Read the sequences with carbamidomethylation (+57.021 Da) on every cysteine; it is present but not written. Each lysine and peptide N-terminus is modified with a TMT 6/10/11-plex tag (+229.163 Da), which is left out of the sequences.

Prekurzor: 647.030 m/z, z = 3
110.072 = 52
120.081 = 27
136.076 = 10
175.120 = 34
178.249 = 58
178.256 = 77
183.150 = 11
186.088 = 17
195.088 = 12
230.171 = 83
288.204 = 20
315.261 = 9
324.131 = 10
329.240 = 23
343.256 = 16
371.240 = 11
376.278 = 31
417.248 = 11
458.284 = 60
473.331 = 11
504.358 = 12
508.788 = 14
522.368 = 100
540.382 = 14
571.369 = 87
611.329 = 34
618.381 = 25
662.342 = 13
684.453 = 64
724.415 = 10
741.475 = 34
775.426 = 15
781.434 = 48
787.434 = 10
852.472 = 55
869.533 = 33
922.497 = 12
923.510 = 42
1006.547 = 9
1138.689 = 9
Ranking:
  LDLIGQM(ox)AAGIGHEIR: 0.99
Molecular formula: C81[13C]4H144N23[15N]O25S | Monoisotopic mass: 1938.0560 Da | Intensity explained: 60% | Cleavages seen: 14 of 15 | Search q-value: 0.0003 | Protein: histidine kinase (Dhaf_1253, B8G195) | Organism: Desulfitobacterium hafniense
Peak annotations: {"y1": 175.120, "y2": 288.204, "y3": 417.248, "y5": 611.329, "y6": 724.415, "y7": 781.434, "y8": 852.472, "y9": 923.510, "b1": 343.256, "b2": 458.284, "b3": 571.369, "b4": 684.453, "b5": 741.475, "b6": 869.533, "y10-CH4SO": 1006.547, "a1": 315.261, "int GQ": 186.088, "int GH": 195.088, "int GHE": 324.131, "imm. H": 110.072, "intact tag": 230.171}

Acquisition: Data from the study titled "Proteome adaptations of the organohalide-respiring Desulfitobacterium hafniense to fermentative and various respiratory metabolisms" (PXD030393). The sample material stems from Desulfitobacterium hafniense DCB-2. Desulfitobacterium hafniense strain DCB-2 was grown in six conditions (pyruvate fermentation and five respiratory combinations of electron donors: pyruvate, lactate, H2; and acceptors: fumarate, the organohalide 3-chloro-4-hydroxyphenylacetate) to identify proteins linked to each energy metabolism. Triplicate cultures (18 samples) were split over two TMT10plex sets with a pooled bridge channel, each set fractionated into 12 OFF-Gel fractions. Experimental condition: strain: DCB-2; material: cells; extract: OFF-Gel peptide fraction; fraction: 05. The enzyme used for digestion was trypsin. For these measurements the instrument was Orbitrap Fusion Lumos and fragmentation was done by HCD.